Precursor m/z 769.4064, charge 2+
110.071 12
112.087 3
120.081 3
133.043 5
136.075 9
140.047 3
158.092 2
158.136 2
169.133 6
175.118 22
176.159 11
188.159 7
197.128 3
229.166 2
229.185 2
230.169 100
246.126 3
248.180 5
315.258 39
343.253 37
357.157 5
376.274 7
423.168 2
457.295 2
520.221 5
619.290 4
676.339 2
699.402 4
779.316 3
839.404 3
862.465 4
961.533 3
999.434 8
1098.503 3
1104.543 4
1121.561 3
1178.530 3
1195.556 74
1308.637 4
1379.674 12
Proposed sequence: (tmt)-IPVC(cam)YVC(cam)IER
Reliability: confident
Monoisotopic mass: 1536.7995 Da
Error: -0.8 ppm
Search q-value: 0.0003
Protein's organism: Nematostella vectensis
Precursor neutral mass: 1536.798 Da
Order not shown by the fragments: I8-E9
Peak identities: 112.087 (imm(R-NH3)), 133.043 (imm(C(cam))), 136.075 (imm(Y)), 158.092 (y1-NH3), 169.133 (int. PV-CO), 175.118 (y1), 197.128 (int. PV), 230.169 (whole tag), 315.258 (a1), 343.253 (b1), 357.157 (int. PVC(cam)), 423.168 (int. VC(cam)Y), 520.221 (int. PVC(cam)Y), 619.290 (int. PVC(cam)YV), 676.339 (y5), 699.402 (b4), 779.316 (int. PVC(cam)YVC(cam)), 839.404 (y6), 862.465 (b5), 961.533 (b6), 999.434 (y7), 1098.503 (y8), 1121.561 (b7), 1178.530 (y9-NH3), 1195.556 (y9)

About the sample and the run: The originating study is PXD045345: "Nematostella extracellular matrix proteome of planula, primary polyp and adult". The sample analysed here came from Nematostella vectensis. The study defines the extracellular matrix proteome (matrisome) of the sea anemone Nematostella vectensis and how it changes across life stages. Decellularized mesoglea from planula larvae (3 dpf), primary polyps (10 dpf) and adults was analysed in biological triplicates by TMT9plex quantitative proteomics with high pH fractionation. Sample conditions: material: decellularized mesoglea (extracellular matrix). Digestion protease: trypsin. Mass spectrometer: Q Exactive.